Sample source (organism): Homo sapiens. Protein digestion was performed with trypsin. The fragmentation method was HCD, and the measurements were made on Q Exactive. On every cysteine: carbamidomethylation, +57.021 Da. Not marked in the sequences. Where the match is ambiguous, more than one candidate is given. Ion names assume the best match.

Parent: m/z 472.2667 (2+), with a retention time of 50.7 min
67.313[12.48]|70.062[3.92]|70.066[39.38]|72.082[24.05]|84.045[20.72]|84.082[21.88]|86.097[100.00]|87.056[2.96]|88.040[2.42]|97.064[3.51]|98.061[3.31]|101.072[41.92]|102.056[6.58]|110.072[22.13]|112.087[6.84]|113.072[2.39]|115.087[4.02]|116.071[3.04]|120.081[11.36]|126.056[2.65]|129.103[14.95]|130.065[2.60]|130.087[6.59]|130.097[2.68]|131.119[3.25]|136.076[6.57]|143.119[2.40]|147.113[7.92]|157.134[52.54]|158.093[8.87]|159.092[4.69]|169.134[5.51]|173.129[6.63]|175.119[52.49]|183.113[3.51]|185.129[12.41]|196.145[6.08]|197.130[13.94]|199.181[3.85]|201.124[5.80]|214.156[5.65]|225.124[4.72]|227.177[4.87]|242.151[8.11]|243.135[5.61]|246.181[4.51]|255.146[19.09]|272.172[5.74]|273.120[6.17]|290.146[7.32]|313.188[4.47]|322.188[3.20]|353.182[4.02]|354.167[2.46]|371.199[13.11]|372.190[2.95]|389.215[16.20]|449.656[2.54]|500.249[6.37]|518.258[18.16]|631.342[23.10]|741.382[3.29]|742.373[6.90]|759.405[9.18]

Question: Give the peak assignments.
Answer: 72.082 [imm. V], 84.045 [imm. E-H2O], 86.097 [imm. L/I], 88.040 [imm. D], 101.072 [imm. Q], 102.056 [imm. E], 112.087 [imm. R-NH3], 157.134 [a2], 158.093 [y1-NH3], 175.119 [y1], 185.129 [b2], 214.156 [int. LQ-CO], 225.124 [int. LE-H2O], 242.151 [int. LQ], 243.135 [int. LE], 273.120 [y2-NH3], 290.146 [y2], 313.188 [b3], 372.190 [y3-NH3], 389.215 [y3], 500.249 [y4-H2O], 518.258 [y4], 631.342 [y5], 742.373 [y6-NH3], 759.405 [y6]

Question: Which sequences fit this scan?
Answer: ALQLEVDR (confidence 99%)

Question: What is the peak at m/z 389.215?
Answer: Assignment for m/z 389.215: y3, i.e. the last 3 residues (VDR), charge 1+.